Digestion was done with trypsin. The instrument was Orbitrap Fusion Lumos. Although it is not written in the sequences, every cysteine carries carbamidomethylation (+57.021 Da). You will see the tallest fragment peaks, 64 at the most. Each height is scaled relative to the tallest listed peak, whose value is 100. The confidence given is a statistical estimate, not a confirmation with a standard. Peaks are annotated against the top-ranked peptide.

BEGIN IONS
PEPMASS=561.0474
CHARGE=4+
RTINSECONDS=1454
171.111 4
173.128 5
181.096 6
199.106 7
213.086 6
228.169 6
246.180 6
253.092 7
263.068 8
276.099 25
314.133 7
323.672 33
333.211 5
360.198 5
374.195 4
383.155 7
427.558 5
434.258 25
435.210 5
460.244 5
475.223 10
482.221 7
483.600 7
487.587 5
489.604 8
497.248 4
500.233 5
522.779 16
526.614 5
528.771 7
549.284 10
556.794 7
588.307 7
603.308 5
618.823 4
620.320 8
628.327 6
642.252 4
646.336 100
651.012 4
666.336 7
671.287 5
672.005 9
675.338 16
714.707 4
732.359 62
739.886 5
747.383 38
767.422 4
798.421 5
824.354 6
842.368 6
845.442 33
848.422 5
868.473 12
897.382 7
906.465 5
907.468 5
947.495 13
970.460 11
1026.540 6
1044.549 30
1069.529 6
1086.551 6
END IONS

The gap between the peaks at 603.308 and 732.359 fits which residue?
Measured gap 129.051 versus residue mass 129.043: a match to glutamate (E).

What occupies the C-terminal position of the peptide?
The residue is lysine (K).

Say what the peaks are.
y2: 246.180
y3: 333.211
y4: 434.258
y5: 549.284
y6: 646.336
y6^2: 323.672
y7: 747.383
y7^2: 374.195
y9: 947.495
y10: 1044.549
y10^2: 522.779
y18^3: 672.005
y19^3: 714.707
b2: 228.169
b5: 603.308
b6: 732.359
b7^2: 435.210
b9: 1069.529
b14^2: 798.421
y6-H2O: 628.327
y10-H2O: 1026.540
parent-NH3^4: 556.794
int PT-CO: 171.111
int PT-H2O: 181.096
int PT: 199.106
int PD: 213.086
int DM[+15.9949]: 263.068
int TPD: 314.133
int PDTSV: 500.233

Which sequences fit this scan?
VKDM[+15.9949]IEHSLKPTVTPDTSVK, 99%
Probable second peptide in the scan: AGM[+15.9949]LGSIDANR [z=2] - b3 276.099, y3 360.198, y4 475.223, y5 588.307, y6 675.338, y8 845.442